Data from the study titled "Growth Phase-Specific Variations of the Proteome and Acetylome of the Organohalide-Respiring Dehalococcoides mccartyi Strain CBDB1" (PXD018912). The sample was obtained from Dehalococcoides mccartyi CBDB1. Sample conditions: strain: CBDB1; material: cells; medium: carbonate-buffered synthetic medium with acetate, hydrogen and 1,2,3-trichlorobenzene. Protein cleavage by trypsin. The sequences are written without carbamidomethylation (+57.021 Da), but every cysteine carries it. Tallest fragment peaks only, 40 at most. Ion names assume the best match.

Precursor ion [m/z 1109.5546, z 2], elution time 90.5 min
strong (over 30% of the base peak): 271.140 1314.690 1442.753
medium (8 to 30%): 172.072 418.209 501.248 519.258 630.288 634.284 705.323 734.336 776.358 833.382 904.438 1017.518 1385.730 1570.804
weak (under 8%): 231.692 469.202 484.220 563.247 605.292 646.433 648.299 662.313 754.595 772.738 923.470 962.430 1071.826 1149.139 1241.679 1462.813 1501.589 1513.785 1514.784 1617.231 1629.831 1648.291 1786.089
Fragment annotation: {"y(6)": 605.292, "y(7) +E": 734.336, "y(9) +AV": 904.438, "y(10) +I": 1017.518, "y(15)": 1442.753, "y(16) +A": 1513.785, "y(17) +G": 1570.804, "b(1) +[+43.0058]-Q": 172.072, "b(2) +V": 271.140, "b(3) +F": 418.209, "b(4) +T": 519.258, "b(5) +E": 648.299, "b(6) +G": 705.323, "b(7) +A": 776.358, "b(8) +G": 833.382, "b(13)": 1314.690, "b(4)-H2O": 501.248, "b(5)-H2O": 630.288, "y(16) iso1": 1514.784}
Rank 1: [+43.0058]-QVFTEGAGAPSLIAVEQDASGK 90%
Monoisotopic mass: 2217.0913 Da
Precursor mass error: +1.5 ppm
Intensity explained: 76%
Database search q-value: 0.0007
Source protein: Ketol-acid reductoisomerase (NADP(+)) (ilvC, Q3ZXI2)
Residues: 139-160
Residues the ladder does not order: A9-L12, A14-V15, Q17-K22